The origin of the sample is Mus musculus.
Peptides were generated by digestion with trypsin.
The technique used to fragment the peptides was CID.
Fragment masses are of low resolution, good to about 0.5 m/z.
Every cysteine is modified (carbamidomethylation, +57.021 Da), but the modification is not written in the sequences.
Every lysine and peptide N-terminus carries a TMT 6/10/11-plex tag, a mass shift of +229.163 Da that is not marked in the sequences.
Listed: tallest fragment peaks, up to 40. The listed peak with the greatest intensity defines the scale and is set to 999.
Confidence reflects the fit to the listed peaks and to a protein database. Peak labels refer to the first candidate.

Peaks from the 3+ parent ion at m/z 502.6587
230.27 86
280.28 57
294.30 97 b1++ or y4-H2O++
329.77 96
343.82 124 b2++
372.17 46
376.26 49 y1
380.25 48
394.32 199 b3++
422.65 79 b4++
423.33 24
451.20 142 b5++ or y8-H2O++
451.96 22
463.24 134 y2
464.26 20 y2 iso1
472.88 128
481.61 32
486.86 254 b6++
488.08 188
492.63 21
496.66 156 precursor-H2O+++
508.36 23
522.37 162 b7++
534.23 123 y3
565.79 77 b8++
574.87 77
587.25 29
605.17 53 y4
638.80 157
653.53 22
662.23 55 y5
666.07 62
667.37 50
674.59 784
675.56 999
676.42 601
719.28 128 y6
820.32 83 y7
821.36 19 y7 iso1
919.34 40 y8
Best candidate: KVTGGAASK
Reliability: 99%
Elemental formula: C58[13C]12H123N14[15N]3O18
Calculated mass: 1504.9546 Da
Mass error: -0.2 ppm
Share of listed intensity explained: 36%
From protein: Large ribosomal subunit protein uL29 (Rpl35, Q6ZWV7)
Position in protein: 35-43
Peptide ends: one end was not made by the enzyme
Order taken from the database: none